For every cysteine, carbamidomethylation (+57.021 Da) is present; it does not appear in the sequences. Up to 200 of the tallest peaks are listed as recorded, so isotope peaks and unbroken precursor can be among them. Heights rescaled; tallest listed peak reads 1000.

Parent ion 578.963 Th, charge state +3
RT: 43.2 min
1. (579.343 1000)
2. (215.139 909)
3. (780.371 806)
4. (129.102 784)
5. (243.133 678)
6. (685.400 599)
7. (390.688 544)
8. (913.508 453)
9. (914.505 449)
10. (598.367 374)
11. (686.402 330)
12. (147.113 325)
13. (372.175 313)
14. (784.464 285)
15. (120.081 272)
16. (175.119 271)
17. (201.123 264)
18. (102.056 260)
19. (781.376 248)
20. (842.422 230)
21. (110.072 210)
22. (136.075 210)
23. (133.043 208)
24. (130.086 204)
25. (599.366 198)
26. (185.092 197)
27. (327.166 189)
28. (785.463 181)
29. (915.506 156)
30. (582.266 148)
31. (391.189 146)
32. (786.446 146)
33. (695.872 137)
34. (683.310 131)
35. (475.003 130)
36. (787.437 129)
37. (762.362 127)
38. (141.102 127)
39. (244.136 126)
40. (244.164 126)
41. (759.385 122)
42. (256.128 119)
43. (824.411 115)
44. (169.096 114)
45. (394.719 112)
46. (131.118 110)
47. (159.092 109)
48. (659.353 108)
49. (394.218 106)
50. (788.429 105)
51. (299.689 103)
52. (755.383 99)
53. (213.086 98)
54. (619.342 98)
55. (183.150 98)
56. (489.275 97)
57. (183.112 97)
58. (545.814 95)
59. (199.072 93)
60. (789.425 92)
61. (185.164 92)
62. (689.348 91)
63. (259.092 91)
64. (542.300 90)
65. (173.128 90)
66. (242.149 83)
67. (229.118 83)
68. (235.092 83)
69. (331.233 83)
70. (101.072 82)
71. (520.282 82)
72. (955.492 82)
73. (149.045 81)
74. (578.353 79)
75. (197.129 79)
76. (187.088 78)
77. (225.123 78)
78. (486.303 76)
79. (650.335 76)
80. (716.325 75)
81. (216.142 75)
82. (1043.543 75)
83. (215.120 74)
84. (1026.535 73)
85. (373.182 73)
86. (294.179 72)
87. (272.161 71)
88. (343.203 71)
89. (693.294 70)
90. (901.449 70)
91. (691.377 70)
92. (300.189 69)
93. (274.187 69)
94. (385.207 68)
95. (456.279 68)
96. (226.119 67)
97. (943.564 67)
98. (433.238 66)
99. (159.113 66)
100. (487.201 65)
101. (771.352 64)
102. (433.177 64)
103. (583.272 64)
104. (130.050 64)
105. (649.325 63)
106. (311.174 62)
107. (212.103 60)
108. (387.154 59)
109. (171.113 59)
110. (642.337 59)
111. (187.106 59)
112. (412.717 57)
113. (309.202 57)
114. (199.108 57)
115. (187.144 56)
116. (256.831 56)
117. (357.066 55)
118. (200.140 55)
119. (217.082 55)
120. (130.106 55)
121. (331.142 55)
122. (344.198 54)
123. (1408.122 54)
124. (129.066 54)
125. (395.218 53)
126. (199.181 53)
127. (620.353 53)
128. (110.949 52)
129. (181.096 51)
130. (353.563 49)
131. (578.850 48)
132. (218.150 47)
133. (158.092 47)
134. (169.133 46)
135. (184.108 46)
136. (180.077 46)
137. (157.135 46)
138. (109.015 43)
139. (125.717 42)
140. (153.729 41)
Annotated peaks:
147.113  y(1)+ +K
294.179  y(2)+ +F
582.266  y(4)+ +CQ
683.310  y(5)+ +T
780.371  y(6)+ +P
390.688  y(6)++
456.279  b(4)+
755.383  b(7)+ +PSD
842.422  b(8)+ +S
955.492  b(9)+ +L
129.102  y(1)-H2O+
130.086  y(1)-NH3+
762.362  y(6)-H2O+
824.411  b(8)-H2O+
412.717  b(8)-H2O++
101.072  imm. Q
102.056  imm. E
120.081  imm. F
133.043  imm. C(cam)
130.106  y(1)-H2O+ 13C
391.189  y(6)++ 13C
583.272  y(4)+ 13C
781.376  y(6)+ 13C
ID: VKVEPSDSLPTCQFK [very strong]
PTMs: only the fixed ones
Chemical formula: C76H123N19O25S
Calculated mass: 1733.8658 Da
Matched intensity: 26%
Precursor neutral mass: 1733.867 Da
Residues the ladder does not order: V1-E4, P5-D7, C12-Q13

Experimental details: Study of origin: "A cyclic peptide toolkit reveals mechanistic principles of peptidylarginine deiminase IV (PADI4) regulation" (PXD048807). Sample organism: Mus musculus. Experimental condition: strain: E14 mouse embryonic stem cells; material: cell lysate; genotype: stable expression of human PADI4; extract: cyclic peptide pull-down. Protease used: trypsin. The instrument was Q Exactive, and the fragmentation method was HCD.